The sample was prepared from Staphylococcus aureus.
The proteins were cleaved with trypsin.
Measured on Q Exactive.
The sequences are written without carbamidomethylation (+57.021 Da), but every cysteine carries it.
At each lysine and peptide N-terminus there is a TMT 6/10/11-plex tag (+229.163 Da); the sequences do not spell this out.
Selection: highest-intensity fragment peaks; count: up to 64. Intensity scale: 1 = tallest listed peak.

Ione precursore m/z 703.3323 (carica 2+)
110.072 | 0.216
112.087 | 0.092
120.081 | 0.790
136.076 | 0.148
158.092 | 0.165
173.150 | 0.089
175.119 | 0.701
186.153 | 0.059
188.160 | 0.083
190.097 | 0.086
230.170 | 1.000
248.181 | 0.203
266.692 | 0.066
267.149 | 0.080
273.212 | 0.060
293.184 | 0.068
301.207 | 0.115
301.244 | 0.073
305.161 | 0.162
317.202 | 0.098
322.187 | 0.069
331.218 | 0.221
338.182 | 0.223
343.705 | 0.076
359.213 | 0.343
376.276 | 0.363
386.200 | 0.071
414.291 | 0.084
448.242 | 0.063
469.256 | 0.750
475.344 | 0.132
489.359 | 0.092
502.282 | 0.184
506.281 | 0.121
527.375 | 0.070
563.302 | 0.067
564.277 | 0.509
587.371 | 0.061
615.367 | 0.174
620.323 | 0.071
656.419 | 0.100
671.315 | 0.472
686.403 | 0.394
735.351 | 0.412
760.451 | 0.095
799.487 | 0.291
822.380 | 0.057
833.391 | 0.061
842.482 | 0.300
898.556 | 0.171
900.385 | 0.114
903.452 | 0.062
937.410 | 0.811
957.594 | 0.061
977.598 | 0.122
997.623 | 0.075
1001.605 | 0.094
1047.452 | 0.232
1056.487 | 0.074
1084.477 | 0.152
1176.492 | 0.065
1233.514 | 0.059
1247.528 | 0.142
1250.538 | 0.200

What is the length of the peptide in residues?
The peptide is 10 residues long.

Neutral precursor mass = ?
Result 1404.650 Da; calc: (m/z − 1.00728) × 2.

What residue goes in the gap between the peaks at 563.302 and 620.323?
Difference 57.021, in line with glycine (G) (residue mass 57.021).

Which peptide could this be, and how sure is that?
EFGGDSDFFR 99%

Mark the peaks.
- y1, 175.12
- y2, 322.19
- y3, 469.26
- y5, 671.32
- y8, 900.39
- y9, 1047.45
- b1, 359.21
- b2, 506.28
- b3, 563.30
- b4, 620.32
- b5, 735.35
- b6, 822.38
- b7, 937.41
- b8, 1084.48
- y1-NH3, 158.09
- y2-NH3, 305.16
- a1, 331.22
- a8, 1056.49
- imm R-NH3, 112.09
- imm F, 120.08
- tag ion, 230.17

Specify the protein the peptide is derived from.
Phage protein (SAMEA1531725_01616, A0AAJ5CT37), residues 20 to 29 (not unique: other genes encoding it, 2).

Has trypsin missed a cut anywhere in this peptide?
No.

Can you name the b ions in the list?
b1, b2, b3, b4, b5, b6, b7 and b8.

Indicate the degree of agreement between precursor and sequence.
Calc. m/z 703.3329, error -0.9 ppm.